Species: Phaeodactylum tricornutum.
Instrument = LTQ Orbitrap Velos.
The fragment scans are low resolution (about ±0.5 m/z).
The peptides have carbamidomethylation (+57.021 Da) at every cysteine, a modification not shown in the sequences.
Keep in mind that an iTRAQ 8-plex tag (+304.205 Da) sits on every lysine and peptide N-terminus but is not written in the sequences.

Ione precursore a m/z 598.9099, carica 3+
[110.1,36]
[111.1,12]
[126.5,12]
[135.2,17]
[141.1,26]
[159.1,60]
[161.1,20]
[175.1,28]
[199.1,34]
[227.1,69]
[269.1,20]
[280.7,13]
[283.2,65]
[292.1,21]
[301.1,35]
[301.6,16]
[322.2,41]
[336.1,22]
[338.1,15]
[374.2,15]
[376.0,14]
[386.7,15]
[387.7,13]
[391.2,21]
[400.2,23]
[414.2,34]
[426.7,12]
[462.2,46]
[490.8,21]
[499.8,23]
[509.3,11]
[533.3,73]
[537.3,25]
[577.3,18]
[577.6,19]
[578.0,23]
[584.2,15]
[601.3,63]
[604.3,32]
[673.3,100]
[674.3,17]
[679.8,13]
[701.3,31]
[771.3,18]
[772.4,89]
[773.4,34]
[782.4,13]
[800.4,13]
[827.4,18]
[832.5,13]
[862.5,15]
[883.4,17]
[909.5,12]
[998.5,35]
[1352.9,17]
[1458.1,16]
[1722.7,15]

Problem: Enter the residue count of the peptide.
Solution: It contains 10 residues.

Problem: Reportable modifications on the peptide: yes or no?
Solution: Yes, it has phosphorylation on S1, phosphorylation on T8 and phosphorylation on T9.

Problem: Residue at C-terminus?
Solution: That is arginine (R).

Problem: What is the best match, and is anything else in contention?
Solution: S(+79.97)RAYCVHT(+79.97)T(+79.97)R 95%

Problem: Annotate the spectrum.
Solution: 175.1 -> y1; 537.3 -> y3; 269.1 -> y3(2+); 584.2 -> y8(2+); 862.5 -> b4; 998.5 -> y7-H3PO4; 499.8 -> y7-H3PO4(2+); 601.3 -> b3-H3PO4; 301.1 -> b3-H3PO4(2+); 110.1 -> H immonium

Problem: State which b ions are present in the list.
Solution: b4.